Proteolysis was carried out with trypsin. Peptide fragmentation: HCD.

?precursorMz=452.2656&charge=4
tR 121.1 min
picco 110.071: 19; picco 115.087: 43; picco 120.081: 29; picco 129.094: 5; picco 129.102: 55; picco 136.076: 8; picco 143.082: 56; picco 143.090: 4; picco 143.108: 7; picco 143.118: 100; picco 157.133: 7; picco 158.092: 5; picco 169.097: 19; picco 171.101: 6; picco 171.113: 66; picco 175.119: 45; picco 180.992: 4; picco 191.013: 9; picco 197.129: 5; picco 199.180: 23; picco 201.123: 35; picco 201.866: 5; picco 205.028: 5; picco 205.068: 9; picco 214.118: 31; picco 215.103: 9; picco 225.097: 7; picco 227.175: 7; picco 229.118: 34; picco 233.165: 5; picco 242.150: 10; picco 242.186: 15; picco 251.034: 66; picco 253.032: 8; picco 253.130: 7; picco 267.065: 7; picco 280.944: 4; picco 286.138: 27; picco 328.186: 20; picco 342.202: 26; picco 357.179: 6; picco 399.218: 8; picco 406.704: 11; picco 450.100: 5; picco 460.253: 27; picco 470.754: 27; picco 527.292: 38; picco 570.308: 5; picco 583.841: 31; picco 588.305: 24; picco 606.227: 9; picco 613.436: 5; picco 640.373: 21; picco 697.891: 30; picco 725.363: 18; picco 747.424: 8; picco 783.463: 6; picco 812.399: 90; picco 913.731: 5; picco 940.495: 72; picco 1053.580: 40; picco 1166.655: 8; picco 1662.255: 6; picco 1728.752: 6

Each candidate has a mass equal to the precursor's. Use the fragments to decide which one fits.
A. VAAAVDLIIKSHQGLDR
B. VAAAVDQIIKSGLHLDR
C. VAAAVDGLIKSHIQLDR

A, VAAAVDLIIKSHQGLDR.

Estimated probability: 0.99
Annotated peaks:
mz,ion
110.071,imm(H)
115.087,int AA-CO
143.082,int AA
143.118,a2
158.092,y1-NH3
171.113,b2
175.119,y1
199.180,int LI-CO
201.123,int DL-CO
214.118,int AAA
215.103,int VD
225.097,int SH
227.175,int LI
229.118,int DL
242.150,b3
242.186,int IK
286.138,int AVD
328.186,int VDL
342.202,int DLI
357.179,int AAVD
406.704,y7^2
460.253,y4
470.754,y8^2
583.841,y10^2
588.305,y5
640.373,b7
697.891,y12^2
725.363,y6
747.424,y13^2
812.399,y7
940.495,y8
1053.580,y9
1166.655,y10